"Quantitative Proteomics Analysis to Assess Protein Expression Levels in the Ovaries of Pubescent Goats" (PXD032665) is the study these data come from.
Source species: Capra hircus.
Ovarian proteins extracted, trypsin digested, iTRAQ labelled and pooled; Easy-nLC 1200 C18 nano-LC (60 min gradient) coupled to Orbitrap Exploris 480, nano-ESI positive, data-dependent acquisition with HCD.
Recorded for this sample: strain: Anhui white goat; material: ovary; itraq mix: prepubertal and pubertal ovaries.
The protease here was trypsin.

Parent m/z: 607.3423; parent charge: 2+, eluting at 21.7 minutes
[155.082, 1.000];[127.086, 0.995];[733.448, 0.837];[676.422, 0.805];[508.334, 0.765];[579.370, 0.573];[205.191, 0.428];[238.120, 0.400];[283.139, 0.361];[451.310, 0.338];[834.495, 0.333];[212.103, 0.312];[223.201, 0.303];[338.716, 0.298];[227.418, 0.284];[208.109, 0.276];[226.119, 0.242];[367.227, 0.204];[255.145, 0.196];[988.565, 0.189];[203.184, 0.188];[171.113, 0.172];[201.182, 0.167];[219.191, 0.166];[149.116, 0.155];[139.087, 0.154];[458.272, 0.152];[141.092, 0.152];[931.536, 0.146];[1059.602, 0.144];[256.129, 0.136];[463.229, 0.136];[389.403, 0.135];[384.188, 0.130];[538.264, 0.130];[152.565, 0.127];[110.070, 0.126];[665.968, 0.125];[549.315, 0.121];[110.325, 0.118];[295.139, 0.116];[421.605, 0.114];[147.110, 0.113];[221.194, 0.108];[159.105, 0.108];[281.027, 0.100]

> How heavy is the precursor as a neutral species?
By the relation M = (m/z − 1.00728) × 2, M is 1212.670 Da.

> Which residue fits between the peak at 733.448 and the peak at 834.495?
Observed 101.047, residue mass 101.048, matched to threonine (T).

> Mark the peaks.
451.31 y1+; 508.33 y2+; 579.37 y3+; 676.42 y4+; 733.45 y5+; 367.23 y5++; 834.50 y6+; 931.54 y7+; 988.57 y8+; 1059.60 y9+; 155.08 b2+; 226.12 b3+; 283.14 b4+; 538.26 b7+; 208.11 b3-H2O+; 463.23 b6-H2O+; 127.09 a2+; 255.15 a4+; 256.13 internal GPT

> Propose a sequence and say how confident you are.
GPAGPTGPAGK(+304.21) (prob. 99%)

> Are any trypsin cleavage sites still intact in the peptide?
No missed cleavages.